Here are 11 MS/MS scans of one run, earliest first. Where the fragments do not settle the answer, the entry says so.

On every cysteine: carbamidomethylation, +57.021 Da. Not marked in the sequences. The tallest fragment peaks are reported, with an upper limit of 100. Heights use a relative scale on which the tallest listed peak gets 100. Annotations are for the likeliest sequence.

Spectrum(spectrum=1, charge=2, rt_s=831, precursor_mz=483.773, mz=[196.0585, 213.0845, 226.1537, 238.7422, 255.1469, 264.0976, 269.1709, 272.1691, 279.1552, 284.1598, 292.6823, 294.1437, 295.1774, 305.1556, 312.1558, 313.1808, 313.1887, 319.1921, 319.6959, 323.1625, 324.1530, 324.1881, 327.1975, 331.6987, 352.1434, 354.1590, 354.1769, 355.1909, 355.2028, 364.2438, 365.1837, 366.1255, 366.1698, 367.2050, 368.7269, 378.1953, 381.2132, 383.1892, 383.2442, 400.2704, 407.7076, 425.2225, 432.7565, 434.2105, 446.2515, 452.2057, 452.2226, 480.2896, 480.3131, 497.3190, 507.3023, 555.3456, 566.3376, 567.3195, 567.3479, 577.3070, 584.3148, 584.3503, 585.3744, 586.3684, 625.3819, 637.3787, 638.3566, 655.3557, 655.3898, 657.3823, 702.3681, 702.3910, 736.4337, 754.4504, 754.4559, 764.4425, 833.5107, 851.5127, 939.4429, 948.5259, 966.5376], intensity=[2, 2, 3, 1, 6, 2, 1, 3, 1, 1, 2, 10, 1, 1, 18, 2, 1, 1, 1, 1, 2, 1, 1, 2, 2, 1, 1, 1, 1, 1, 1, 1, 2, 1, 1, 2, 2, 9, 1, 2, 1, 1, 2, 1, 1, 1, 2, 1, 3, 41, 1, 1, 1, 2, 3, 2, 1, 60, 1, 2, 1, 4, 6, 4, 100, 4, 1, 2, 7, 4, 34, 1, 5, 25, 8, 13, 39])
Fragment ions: y2 at 272.1691, y3 at 400.2704, y4 at 497.3190, y5 at 584.3503, y5++ at 292.6823, y6 at 655.3898, y7 at 754.4559, y8 at 851.5127, b2 at 213.0845, b3 at 312.1558, b4 at 383.1892, y2-NH3 at 255.1469, y3-NH3 at 383.2442, y4-NH3 at 480.2896, y5-H2O at 566.3376, y5-NH3 at 567.3195, y6-H2O at 637.3787, y6-NH3 at 638.3566, y6-H2O++ at 319.1921, y7-H2O at 736.4337, y7-H2O++ at 368.7269, y8-H2O at 833.5107, b3-H2O at 294.1437, b4-H2O at 365.1837, b5-H2O at 452.2057, a3 at 284.1598, prec at 966.5376, PK internal at 226.1537, SPK-H2O internal at 295.1774, SPK internal at 313.1887
Top candidate: DPVASPKPR
Probability correct: 99%

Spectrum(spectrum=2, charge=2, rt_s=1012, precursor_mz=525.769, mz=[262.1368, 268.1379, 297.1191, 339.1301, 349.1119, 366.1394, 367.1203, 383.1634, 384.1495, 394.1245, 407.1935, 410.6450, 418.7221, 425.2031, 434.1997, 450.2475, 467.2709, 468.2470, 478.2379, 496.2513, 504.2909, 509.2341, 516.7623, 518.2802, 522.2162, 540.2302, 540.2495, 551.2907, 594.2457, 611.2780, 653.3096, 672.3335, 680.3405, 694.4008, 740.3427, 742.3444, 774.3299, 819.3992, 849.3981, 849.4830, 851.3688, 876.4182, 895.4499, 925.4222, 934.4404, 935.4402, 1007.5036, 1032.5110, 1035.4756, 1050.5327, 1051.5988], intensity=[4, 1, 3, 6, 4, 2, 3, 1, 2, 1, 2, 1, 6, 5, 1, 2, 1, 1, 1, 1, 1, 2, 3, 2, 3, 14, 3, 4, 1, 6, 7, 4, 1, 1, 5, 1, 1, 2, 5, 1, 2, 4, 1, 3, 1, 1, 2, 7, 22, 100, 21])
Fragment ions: y4 at 450.2475, y5 at 551.2907, y6 at 680.3405, y7++ at 418.7221, b6 at 672.3335, b7 at 819.3992, b8 at 876.4182, y8-NH3 at 934.4404, prec-H2O++ at 516.7623, prec at 1050.5327, y8-NH3 13C at 935.4402
Top candidate: VDRETAFGR
Probability correct: 90%

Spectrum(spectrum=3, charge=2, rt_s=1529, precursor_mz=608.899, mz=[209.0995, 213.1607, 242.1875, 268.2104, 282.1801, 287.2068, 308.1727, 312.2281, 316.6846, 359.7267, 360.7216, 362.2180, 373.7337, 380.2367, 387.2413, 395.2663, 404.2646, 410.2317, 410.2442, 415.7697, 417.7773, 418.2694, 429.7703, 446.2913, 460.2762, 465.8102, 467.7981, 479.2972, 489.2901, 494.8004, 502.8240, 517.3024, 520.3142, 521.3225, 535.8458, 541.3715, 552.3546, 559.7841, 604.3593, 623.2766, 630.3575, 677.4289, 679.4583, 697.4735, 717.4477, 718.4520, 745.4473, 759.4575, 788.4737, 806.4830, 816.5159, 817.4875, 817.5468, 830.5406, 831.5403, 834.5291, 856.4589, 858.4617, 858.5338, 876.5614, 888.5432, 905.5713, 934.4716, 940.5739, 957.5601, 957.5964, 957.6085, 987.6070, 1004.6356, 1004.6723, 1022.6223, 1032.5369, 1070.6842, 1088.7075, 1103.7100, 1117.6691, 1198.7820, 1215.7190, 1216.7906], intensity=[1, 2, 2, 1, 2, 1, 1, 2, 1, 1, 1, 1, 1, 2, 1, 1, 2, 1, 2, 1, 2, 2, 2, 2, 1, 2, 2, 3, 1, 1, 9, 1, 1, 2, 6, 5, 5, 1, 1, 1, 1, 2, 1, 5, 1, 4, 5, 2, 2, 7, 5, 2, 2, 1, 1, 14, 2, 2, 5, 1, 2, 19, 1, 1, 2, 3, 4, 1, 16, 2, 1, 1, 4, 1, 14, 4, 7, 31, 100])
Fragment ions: y5 at 541.3715, y6 at 697.4735, y7 at 834.5291, y7++ at 417.7773, y8 at 905.5713, y9 at 1004.6356, y9++ at 502.8240, y10 at 1103.7100, y10++ at 552.3546, b2 at 213.1607, b3 at 312.2281, b5 at 520.3142, b7++ at 387.2413, b9 at 957.5964, b9++ at 479.2972, b10 at 1070.6842, b10++ at 535.8458, y2-H2O at 242.1875, y8-NH3 at 888.5432, y9-NH3 at 987.6070, b9-NH3 at 940.5739, prec at 1216.7906, PAL internal at 282.1801, VAH internal at 308.1727, PALL internal at 395.2663
Top candidate: IVVAHRPALLK
Probability correct: 99%

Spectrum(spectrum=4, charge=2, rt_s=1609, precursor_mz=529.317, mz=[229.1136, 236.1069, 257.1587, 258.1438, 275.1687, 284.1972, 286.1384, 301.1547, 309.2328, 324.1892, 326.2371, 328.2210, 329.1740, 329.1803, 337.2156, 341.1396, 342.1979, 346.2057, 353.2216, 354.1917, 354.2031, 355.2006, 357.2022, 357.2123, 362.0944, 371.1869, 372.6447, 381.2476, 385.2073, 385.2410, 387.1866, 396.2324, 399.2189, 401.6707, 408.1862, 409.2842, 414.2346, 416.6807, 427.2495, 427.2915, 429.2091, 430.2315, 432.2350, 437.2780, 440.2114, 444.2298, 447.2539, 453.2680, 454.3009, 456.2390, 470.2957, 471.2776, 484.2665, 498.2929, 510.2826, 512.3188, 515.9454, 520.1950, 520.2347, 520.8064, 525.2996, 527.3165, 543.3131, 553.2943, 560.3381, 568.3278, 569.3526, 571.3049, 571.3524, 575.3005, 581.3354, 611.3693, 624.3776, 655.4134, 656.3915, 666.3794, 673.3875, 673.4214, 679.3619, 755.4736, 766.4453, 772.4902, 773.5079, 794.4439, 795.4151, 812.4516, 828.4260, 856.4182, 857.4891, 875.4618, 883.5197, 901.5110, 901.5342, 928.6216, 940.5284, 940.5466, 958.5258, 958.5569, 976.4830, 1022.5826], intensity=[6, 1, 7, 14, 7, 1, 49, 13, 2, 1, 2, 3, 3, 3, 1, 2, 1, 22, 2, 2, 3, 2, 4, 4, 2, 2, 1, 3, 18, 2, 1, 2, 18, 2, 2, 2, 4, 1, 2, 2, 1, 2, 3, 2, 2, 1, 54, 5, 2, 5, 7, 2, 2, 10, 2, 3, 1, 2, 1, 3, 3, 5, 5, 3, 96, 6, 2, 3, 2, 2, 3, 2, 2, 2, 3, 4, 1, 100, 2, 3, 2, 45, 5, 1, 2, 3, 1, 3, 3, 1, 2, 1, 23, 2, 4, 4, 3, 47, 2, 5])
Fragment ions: y2 at 275.1687, y3 at 346.2057, y4 at 447.2539, y5 at 560.3381, y6 at 673.4214, y6++ at 337.2156, y7 at 772.4902, y8 at 901.5342, y9 at 958.5569, b3 at 286.1384, b4 at 385.2073, b5 at 498.2929, b6 at 611.3693, y2-H2O at 257.1587, y3-NH3 at 329.1803, y4-NH3 at 430.2315, y5-NH3 at 543.3131, y6-H2O at 655.4134, y6-NH3 at 656.3915, y7-NH3 at 755.4736, y8-H2O at 883.5197, y9-H2O at 940.5466, a3 at 258.1438, a4 at 357.2123, a5 at 470.2957, prec-NH3++ at 520.8064, IIT internal at 328.2210, ITAQ internal at 414.2346, VIIT internal at 427.2915
Top candidate: VGEVIITAQK
Probability correct: 99%

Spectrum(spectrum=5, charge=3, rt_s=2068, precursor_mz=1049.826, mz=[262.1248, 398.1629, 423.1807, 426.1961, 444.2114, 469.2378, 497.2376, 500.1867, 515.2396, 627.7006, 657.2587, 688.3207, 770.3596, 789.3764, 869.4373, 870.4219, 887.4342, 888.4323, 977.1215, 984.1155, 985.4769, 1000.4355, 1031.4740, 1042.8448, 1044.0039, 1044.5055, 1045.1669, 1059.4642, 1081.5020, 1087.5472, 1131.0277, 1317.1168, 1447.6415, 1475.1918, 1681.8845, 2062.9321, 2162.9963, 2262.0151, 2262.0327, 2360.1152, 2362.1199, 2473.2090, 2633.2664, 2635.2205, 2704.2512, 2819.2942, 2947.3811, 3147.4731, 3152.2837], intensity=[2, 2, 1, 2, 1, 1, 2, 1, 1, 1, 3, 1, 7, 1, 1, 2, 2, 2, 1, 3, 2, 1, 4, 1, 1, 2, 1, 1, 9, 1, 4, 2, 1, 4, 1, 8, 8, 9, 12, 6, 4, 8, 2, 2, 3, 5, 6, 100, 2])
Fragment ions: y17++ at 1081.5020, y18++ at 1131.0277, y19 at 2360.1152, y20 at 2473.2090, y21 at 2633.2664, y21++ at 1317.1168, y22 at 2704.2512, y23 at 2819.2942, y25 at 2947.3811, b5 at 444.2114, b6 at 515.2396, b9 at 887.4342, b11 at 1087.5472, b5-H2O at 426.1961, b6-H2O at 497.2376, b7-H2O at 657.2587, b8-H2O at 770.3596, b21-NH3 at 2262.0327, prec at 3147.4731, b9 13C at 888.4323
Top candidate: TVGADACLVVTPYYNRPSQEGMYQHYK
Probability correct: 90%

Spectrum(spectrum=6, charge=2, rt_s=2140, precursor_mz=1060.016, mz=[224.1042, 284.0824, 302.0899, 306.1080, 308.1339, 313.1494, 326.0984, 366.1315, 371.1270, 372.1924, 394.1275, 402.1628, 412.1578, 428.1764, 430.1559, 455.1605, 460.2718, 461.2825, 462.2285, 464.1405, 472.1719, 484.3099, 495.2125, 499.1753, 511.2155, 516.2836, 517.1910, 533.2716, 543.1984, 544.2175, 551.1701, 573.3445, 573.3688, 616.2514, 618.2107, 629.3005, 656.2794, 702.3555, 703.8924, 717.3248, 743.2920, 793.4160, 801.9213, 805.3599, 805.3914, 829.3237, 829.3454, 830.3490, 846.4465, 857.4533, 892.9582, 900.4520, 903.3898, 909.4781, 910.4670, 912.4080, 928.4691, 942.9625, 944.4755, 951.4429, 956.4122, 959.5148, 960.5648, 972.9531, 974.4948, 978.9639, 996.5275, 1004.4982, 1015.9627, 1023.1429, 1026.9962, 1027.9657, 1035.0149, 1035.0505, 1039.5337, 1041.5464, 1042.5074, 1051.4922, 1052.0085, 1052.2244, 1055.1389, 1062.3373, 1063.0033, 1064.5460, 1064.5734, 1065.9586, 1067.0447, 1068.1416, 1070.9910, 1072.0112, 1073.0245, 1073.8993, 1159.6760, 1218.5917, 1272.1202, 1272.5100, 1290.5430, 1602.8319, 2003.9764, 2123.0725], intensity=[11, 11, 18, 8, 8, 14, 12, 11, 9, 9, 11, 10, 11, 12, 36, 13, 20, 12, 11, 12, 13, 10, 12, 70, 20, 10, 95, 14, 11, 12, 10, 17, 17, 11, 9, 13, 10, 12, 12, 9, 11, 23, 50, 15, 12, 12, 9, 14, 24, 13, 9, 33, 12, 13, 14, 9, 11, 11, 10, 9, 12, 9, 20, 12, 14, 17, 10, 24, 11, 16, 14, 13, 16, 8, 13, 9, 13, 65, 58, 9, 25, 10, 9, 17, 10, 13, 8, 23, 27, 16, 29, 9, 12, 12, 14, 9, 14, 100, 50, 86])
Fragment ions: y4 at 460.2718, y5 at 573.3688, y10 at 1159.6760, y15 at 1602.8319, y15++ at 801.9213, y17++ at 909.4781, y19 at 2003.9764, b4 at 430.1559, b5 at 517.1910, b9 at 829.3237, b18++ at 951.4429, y15-NH3++ at 793.4160, y17-H2O++ at 900.4520, b3-H2O at 284.0824, b5-H2O at 499.1753, b13-NH3 at 1272.5100, a4 at 402.1628, prec-NH3++ at 1051.4922, QSP internal at 313.1494, KLEL internal at 484.3099
Top candidate: DGEQSPGASMSLEEKLELAK
Probability correct: 90%

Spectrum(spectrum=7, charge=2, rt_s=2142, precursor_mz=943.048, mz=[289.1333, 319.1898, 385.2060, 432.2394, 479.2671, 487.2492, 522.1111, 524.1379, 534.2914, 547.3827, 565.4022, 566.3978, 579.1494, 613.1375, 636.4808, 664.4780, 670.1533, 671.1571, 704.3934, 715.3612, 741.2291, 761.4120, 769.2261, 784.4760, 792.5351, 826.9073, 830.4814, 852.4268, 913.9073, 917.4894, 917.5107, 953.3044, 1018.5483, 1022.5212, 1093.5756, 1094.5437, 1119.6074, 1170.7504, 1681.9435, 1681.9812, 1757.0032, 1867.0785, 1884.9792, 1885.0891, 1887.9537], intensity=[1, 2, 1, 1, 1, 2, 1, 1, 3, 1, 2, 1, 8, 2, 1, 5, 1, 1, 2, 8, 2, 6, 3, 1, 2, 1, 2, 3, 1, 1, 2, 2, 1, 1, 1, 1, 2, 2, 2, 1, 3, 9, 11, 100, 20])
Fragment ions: y4 at 432.2394, y7 at 715.3612, y8 at 852.4268, y10 at 1022.5212, y11 at 1093.5756, y16++ at 830.4814, y17 at 1757.0032, b5 at 565.4022, b6 at 664.4780, b7 at 792.5351, b11 at 1170.7504, b16 at 1681.9812, a6 at 636.4808, prec at 1885.0891
Top candidate: KPLLLVQAGIHPGEIDGK
Probability correct: 90%

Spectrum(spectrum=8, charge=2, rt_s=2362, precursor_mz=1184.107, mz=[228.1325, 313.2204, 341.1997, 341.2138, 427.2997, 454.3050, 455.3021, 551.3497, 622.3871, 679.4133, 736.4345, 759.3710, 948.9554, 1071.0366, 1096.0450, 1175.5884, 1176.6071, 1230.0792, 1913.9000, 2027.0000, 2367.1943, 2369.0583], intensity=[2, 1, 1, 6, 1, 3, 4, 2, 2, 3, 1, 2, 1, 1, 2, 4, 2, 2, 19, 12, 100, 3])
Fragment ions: y7 at 759.3710, y21 at 1913.9000, y22 at 2027.0000, b3 at 228.1325, b4 at 341.2138, b5 at 454.3050, b6 at 551.3497, b7 at 622.3871, b8 at 679.4133, b9 at 736.4345, y21-NH3++ at 948.9554, a4 at 313.2204, prec-NH3++ at 1175.5884, prec at 2367.1943
Top candidate: GGLILPAGGGATGATLDADCLGNPAK
Probability correct: 90%

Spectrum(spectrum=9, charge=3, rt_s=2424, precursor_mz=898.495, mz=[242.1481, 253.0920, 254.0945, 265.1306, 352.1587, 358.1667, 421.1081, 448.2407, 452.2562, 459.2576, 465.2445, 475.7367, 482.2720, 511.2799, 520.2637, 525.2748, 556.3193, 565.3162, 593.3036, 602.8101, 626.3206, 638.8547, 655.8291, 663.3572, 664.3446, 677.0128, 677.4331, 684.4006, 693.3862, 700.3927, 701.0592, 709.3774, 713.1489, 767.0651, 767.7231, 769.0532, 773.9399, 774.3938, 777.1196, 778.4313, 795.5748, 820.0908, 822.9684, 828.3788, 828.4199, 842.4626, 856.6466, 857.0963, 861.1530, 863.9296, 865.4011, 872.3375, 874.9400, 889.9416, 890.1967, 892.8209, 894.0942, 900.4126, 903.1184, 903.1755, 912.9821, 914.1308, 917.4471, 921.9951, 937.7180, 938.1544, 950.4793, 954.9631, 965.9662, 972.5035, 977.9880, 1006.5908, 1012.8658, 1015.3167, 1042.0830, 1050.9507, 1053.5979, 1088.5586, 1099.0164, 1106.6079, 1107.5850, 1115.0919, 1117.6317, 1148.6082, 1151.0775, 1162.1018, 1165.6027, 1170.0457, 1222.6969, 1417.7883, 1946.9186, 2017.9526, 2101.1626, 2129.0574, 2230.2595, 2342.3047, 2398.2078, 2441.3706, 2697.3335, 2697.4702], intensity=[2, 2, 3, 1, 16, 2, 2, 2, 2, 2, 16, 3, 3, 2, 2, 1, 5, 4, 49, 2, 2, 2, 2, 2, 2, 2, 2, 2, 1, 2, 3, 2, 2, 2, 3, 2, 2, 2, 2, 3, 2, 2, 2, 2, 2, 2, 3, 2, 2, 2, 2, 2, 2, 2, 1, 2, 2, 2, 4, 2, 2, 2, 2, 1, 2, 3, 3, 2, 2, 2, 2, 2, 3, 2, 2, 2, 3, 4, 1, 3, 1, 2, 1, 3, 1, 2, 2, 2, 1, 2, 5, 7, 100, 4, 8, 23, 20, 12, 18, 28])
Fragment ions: y10 at 1006.5908, y16++ at 822.9684, y20 at 2101.1626, y22 at 2342.3047, y23 at 2441.3706, b2 at 253.0920, b3 at 352.1587, b4 at 465.2445, b5 at 593.3036, b8 at 950.4793, b8++ at 475.7367, b9++ at 525.2748, b10 at 1148.6082, b11++ at 638.8547, y11-H2O at 1117.6317, y20-H2O++ at 1042.0830, y21-NH3++ at 1106.6079, prec-NH3+++ at 892.8209, LQ internal at 242.1481, PYVV internal at 459.2576
Top candidate: DHVLQPPYVVKPNAEGSSVGVFIIK
Probability correct: 90%

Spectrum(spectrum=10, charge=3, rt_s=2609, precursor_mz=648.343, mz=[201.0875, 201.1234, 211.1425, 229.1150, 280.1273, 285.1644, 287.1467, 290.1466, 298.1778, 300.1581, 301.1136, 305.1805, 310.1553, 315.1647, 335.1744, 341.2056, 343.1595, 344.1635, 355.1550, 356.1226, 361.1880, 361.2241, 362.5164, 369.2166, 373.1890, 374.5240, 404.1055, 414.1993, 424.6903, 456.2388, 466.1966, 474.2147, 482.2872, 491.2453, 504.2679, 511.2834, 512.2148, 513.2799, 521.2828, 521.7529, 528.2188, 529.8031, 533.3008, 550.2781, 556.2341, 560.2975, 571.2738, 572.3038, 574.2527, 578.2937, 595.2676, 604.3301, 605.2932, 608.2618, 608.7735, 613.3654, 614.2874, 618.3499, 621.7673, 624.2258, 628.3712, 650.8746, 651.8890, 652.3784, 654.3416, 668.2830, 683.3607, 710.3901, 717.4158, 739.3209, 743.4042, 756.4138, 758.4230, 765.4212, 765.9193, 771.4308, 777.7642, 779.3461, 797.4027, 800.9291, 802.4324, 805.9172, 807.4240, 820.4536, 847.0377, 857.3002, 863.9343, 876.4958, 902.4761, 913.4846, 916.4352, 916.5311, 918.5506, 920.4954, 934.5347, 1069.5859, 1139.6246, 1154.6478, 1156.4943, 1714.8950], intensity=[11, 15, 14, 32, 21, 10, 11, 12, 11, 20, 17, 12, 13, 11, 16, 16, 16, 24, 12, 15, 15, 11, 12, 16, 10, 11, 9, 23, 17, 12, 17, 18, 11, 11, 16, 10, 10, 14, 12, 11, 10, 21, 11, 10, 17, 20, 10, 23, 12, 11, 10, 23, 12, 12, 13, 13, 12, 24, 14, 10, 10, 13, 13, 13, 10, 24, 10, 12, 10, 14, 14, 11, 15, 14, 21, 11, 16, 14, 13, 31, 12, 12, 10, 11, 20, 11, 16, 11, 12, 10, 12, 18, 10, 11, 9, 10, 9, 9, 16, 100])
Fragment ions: y3 at 305.1805, y5 at 491.2453, y6 at 604.3301, y7 at 717.4158, y9 at 916.5311, y13++ at 650.8746, y15++ at 765.4212, y16++ at 800.9291, y17 at 1714.8950, y17+++ at 572.3038, b2 at 229.1150, b3 at 343.1595, b4 at 414.1993, y5-NH3 at 474.2147, y15-H2O++ at 756.4138, b7-NH3 at 739.3209, b12-NH3++ at 605.2932, a2 at 201.1234, a3 at 315.1647, AND internal at 301.1136, y15++ 13C at 765.9193
Top candidate: DLNANDLEAAAKIIEGSAK
Probability correct: 50%
Other contenders: DLNANDIEAAAKIIEGSAK (prob. 50%)

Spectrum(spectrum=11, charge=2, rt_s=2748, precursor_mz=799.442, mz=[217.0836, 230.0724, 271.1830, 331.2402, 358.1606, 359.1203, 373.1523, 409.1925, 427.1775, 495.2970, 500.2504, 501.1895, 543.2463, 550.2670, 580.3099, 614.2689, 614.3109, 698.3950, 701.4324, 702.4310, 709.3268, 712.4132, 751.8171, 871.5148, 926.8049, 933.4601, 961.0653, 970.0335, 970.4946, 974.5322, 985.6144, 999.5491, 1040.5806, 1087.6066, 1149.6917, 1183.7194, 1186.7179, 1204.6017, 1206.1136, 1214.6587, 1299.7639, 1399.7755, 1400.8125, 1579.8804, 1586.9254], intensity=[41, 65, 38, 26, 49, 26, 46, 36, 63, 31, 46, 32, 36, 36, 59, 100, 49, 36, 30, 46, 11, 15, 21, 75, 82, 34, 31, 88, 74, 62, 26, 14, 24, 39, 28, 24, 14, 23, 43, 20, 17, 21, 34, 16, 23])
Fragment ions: y6 at 701.4324, y8 at 871.5148, y12 at 1183.7194, b3 at 358.1606, b6 at 543.2463, b7 at 614.2689, a2 at 217.0836
Top candidate: DELGGAAIAVINDLVK
Probability correct: 90%

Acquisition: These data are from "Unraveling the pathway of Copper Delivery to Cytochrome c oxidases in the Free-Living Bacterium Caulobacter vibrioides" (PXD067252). The sample comes from Caulobacter vibrioides NA1000. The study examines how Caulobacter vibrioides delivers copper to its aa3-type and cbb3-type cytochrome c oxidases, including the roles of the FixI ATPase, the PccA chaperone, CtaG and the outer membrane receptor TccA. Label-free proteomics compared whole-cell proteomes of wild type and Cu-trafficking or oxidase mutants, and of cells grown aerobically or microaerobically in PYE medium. Protease: trypsin. The instrument was timsTOF Pro.